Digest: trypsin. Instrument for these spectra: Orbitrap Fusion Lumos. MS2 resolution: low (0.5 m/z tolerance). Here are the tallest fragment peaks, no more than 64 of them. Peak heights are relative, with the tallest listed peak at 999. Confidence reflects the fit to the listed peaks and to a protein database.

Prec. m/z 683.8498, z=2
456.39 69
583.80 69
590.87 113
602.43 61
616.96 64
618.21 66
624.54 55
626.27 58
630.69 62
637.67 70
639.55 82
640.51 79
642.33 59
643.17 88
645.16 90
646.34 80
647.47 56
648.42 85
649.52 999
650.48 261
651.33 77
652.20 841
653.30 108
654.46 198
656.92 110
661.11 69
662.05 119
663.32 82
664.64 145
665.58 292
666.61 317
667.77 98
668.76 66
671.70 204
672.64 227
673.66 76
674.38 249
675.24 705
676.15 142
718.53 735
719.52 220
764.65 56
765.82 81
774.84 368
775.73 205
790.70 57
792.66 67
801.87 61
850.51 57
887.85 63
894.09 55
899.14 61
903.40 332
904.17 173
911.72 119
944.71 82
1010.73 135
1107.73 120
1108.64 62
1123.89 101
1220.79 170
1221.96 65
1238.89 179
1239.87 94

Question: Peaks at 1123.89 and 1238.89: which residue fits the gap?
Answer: The gap comes to 115.00. The residue that fits is aspartate (D), residue mass 115.03.

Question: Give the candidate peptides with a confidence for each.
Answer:
  KDLVM[Oxidation]DPEYLK [0.99]

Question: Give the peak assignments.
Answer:
649.52: y5
650.48: y5 M+1
675.24: parent-H2O 2+
718.53: b6
719.52: b6 M+1
764.65: y6
911.72: y7
944.71: b8
1010.73: y8
1107.73: b9
1108.64: b9 M+1
1123.89: y9
1220.79: b10
1221.96: b10 M+1
1238.89: y10
1239.87: y10 M+1

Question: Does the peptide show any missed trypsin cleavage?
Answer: Missed cleavage count: 1; located after K1.